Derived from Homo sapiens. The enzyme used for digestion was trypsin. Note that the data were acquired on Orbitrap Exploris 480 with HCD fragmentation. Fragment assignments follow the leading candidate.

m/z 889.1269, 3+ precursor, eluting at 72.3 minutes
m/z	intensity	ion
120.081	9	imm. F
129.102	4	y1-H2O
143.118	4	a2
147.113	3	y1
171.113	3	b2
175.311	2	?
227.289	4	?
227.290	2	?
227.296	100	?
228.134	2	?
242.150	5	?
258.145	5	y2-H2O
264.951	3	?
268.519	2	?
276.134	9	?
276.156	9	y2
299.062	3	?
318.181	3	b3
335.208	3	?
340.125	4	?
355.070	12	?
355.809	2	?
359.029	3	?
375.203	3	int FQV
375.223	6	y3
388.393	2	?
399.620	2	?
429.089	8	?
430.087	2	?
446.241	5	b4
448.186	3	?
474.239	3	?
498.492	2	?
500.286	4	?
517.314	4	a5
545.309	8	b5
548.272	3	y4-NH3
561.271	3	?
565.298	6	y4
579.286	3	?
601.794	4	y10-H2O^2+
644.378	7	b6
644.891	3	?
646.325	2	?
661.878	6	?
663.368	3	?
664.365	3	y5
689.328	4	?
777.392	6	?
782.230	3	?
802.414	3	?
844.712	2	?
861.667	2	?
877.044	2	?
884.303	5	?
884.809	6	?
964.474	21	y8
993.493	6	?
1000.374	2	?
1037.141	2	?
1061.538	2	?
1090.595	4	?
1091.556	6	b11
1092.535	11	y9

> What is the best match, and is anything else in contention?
{"GLFQVVSGGM(+15.99)VLQLQQGDQVW(+3.99)VEK": "90%"}

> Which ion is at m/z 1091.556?
mz=1091.556; ion=b11; description=the first 11 residues (GLFQVVSGGMV), charge 1+

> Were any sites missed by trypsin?
Zero missed sites.